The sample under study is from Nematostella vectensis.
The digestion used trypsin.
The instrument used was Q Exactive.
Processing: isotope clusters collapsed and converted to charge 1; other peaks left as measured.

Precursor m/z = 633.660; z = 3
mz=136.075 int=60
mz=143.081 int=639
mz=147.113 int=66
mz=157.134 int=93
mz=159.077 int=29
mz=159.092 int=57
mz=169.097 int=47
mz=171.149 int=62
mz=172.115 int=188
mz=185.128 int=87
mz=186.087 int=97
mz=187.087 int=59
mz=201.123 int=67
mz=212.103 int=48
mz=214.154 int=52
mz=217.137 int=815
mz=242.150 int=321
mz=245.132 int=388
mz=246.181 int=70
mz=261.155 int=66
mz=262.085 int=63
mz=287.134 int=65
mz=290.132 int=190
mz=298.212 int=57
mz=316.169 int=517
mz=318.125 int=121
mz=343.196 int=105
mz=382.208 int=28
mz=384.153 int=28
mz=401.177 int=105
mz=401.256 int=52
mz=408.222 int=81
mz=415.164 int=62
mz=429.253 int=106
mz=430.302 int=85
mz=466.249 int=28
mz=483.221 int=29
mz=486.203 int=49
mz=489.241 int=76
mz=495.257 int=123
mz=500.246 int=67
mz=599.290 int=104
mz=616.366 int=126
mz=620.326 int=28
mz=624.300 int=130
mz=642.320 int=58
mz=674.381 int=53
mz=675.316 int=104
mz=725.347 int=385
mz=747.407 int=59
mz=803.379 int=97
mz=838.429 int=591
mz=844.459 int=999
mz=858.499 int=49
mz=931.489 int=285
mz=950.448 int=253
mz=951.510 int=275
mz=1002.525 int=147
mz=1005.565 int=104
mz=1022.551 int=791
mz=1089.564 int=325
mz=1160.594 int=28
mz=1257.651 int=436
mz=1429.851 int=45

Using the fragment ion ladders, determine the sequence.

The neutral mass is 1897.958 Da for the 3+ precursor at m/z 633.660.

y series, read from the C-terminus, beginning at water plus a proton (19.018):
y1 147.113: +128.095 = K
y2 246.181: +99.068 = V
y4 430.302: +184.121 = possibly A + L/I
y ion 616.366: +186.064 = possibly W, or A + D, or E + G
y ion 747.407: +131.041 = M
y ion 844.459: +97.052 = P
y ion 931.489: +87.030 = S
y ion 1002.525: +71.036 = A
y ion 1089.564: +87.039 = S
y ion 1160.594: +71.030 = A
y ion 1257.651: +97.057 = P
Last y -> MH+ (whole peptide): 641.31 = a stretch of undetermined residues

We read the b series from the N-terminus, starting from a proton (1.007):
b ion 143.081: +142.074 = tentatively A + A
b ion 242.150: +99.069 = V
b ion 343.196: +101.046 = T
b ion 642.320: +299.124 = a stretch of undetermined residues

That gives (142.074 Da)VT(299.124 Da)PASASPM(186.064 Da)(184.121 Da)VK; these steps do not settle the rest.

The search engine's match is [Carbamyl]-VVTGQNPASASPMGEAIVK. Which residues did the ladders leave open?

- [Carbamyl]-V: calculated 142.074, observed 142.074
- GQN: calculated 299.123, observed 299.124
- GE: calculated 186.064, observed 186.064
- AI: calculated 184.121, observed 184.121
Peptide mass: 1897.957 Da (calculated).

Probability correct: 90%
Fragment ions:
b1 143.081
y1 147.113
a2 214.154
b2 242.150
y2 246.181
TGQ internal 287.134
b3 343.196
b4-H2O 382.208
TGQN internal 401.177
PMGE internal 415.164
y4 430.302
y9++ 466.249
PMGEA internal 486.203
y6 616.366
y13-H2O++ 620.326
b6 642.320
y7 747.407
y8 844.459
y9 931.489
y10 1002.525
y11 1089.564
y12 1160.594
y13 1257.651